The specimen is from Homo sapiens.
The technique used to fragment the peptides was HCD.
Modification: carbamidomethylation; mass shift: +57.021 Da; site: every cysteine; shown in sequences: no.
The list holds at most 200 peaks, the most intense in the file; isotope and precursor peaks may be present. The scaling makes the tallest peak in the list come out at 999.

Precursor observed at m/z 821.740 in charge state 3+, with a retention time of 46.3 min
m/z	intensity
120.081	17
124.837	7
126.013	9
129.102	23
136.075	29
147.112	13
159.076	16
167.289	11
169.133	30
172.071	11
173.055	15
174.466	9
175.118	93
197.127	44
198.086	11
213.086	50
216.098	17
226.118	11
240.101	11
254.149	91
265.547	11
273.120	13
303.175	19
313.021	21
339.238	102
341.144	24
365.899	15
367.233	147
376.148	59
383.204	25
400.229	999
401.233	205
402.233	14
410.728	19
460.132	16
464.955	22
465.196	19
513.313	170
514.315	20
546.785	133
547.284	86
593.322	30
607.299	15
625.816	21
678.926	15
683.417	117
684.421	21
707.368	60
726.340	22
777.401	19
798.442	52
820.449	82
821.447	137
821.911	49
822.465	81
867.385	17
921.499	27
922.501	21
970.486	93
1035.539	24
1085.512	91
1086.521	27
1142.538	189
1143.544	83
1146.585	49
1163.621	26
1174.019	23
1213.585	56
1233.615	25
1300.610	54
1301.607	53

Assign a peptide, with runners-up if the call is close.
PVGLPENLTNGASAGN[Deamidated]GDDGLIPQR [99%]

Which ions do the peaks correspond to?
int(AS): 159.076
a2: 169.133
int(NG): 172.071
int(GN[Deamidated]): 173.055
y1: 175.118
b2: 197.127
int(TN-H2O): 198.086
int(TN): 216.098
int(PQ): 226.118
b3: 254.149
int(TNG): 273.120
y2: 303.175
a4: 339.238
int(PEN): 341.144
b4: 367.233
y3-NH3: 383.204
y3: 400.229
y3 M+1: 401.233
y3 M+2: 402.233
y4: 513.313
y4 M+1: 514.315
b6: 593.322
y12²⁺: 607.299
y6: 683.417
y6 M+1: 684.421
b7: 707.368
y7: 798.442
b9: 921.499
b9 M+1: 922.501
y9: 970.486
b10: 1035.539
y10: 1085.512
y10 M+1: 1086.521
y11: 1142.538
y11 M+1: 1143.544
b12-NH3: 1146.585
y12: 1213.585
b13-NH3: 1233.615
y13: 1300.610
y13 M+1: 1301.607

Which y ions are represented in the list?
y1, y2, y3, y4, y6, y7, y9, y10, y11, y12 and y13.